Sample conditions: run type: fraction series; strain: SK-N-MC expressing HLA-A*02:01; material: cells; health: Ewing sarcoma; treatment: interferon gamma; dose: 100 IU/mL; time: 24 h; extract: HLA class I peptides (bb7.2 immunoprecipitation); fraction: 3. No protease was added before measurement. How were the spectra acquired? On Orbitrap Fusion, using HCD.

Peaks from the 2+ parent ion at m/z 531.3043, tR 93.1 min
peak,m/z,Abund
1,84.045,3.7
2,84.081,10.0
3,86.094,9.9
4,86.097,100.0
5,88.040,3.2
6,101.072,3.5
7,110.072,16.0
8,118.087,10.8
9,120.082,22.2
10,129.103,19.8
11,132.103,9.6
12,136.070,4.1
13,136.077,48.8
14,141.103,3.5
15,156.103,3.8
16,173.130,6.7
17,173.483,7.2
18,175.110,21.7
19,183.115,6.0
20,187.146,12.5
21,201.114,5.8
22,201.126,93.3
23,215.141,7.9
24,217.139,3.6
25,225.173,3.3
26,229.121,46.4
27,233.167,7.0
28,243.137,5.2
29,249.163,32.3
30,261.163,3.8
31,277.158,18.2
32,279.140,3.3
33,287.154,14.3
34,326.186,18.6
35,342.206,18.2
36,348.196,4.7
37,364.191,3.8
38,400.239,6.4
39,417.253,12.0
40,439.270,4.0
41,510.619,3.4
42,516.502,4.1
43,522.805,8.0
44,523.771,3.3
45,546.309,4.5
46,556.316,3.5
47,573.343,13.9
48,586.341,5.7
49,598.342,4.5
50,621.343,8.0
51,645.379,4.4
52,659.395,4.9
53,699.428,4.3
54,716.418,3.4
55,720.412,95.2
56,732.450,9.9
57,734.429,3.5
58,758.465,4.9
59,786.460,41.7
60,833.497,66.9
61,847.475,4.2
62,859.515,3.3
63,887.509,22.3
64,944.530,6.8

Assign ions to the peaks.
84.045: Imm-E-H2O | 86.097: Imm-L/I | 88.040: a1 | 118.087: y1 | 120.082: Imm-F | 175.110: y2 | 201.126: a2 | 215.141: int LE-CO | 229.121: b2 | 233.167: int IF-CO | 243.137: int LE | 261.163: int IF | 342.206: b3 | 417.253: y7++ | 546.309: int FRLE | 556.316: y5-NH3 | 573.343: y5 | 645.379: b5 | 720.412: y6 | 758.465: b6 | 833.497: y7 | 859.515: a7 | 887.509: b7 | 944.530: b8

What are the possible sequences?
* DLIFRLEGV (99%)
Probable second peptide in the scan: YLSLFIHGL (2+), giving 132.103: y1 | 277.158: b2 | 326.186: y3 | 364.191: b3 | 439.270: y4 | 586.341: y5 | 699.428: y6 | 786.460: y7